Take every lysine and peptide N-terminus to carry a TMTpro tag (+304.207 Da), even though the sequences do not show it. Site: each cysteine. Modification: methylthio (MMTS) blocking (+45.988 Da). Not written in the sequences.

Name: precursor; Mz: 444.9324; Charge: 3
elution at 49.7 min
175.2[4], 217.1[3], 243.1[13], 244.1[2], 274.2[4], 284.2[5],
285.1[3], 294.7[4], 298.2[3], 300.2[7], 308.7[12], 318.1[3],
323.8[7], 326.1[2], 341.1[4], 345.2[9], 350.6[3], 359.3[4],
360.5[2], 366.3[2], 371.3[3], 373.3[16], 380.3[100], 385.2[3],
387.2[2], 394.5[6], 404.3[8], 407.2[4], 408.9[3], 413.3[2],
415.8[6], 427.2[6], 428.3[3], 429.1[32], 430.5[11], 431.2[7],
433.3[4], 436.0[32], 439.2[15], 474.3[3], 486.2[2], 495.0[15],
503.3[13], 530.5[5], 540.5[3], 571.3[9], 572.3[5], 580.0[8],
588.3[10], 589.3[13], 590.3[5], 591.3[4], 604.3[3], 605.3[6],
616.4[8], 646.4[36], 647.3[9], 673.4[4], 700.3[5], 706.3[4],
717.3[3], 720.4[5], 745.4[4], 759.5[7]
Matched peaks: y(1) +R = 175.2, y(2) +V = 274.2, y(3) +A = 345.2, y(4) +E = 474.3, y(5) +N = 588.3, y(5)²⁺ = 294.7, y(6) +E = 717.3, y(6)²⁺ = 359.3, y(7)²⁺ +L = 415.8, b(1) +V = 404.3, b(2) +V = 503.3, b(3) +L = 616.4, b(3)²⁺ = 308.7, b(4) +E = 745.4, b(4)²⁺ = 373.3, b(5)²⁺ +N = 430.5, b(6)²⁺ +E = 495.0, b(8)²⁺ +AV = 580.0, prec-H2O³⁺ = 439.2
Peptide call: VVLENEAVR
Match confidence: 99%
Mods: only the fixed ones | Mass error: +1.5 ppm | Share of listed intensity explained: 29% | From protein: Coatomer subunit gamma-2 (COPG2, Q9UBF2) | Protein's organism: Homo sapiens | Neutral mass: 1331.775 Da | Residues the ladder does not order: none

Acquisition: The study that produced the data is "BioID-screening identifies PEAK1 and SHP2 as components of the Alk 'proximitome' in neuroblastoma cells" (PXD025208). Sample source (organism): Homo sapiens. The sample: strain: neuroblastoma cell line expressing inducible ALK-BirA*; material: cells; extract: streptavidin pull-down of biotinylated proteins. The digesting enzyme was trypsin. The instrument was Orbitrap Fusion Lumos, and the fragmentation method was CID. Fragment masses are of low resolution, good to about 0.5 m/z.